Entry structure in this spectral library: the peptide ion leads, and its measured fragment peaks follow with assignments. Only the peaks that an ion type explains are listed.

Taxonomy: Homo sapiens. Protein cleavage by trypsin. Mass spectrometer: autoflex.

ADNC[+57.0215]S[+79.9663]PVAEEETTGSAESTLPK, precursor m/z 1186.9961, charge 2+
244.16	351	y2
357.25	356	y3
364.13	148	internal S[+79.9663]PV
458.30	180	y4
530.16	504	b5-H3PO4
545.33	257	y5
674.37	440	y6
745.41	148	y7
796.27	197	a7
797.32	290	b8-H3PO4
824.26	433	b7
832.44	255	y8
889.45	999	y9
895.29	416	b8
990.50	411	y10
1024.34	163	b9
1091.56	362	y11
1549.70	158	y15
How sure: 0.99

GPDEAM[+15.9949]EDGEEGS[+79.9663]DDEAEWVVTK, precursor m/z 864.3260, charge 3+
248.15	88	y2
347.23	374	y3
446.29	385	y4
470.18	342	b5
617.22	348	b6
632.38	377	y5
659.30	502	y12-H3PO4²⁺
682.26	109	b7-CH4SO
746.26	457	b7
761.41	828	y6
772.81	119	y13²⁺
773.30	174	y13²⁺+i
831.67	999	prec-H3PO4³⁺
832.46	864	y7
874.36	245	y16-H3PO4²⁺
961.49	157	y8
1047.35	468	b10
1076.51	91	y9
1096.90	124	y19²⁺
1176.40	431	b11
How sure: 0.99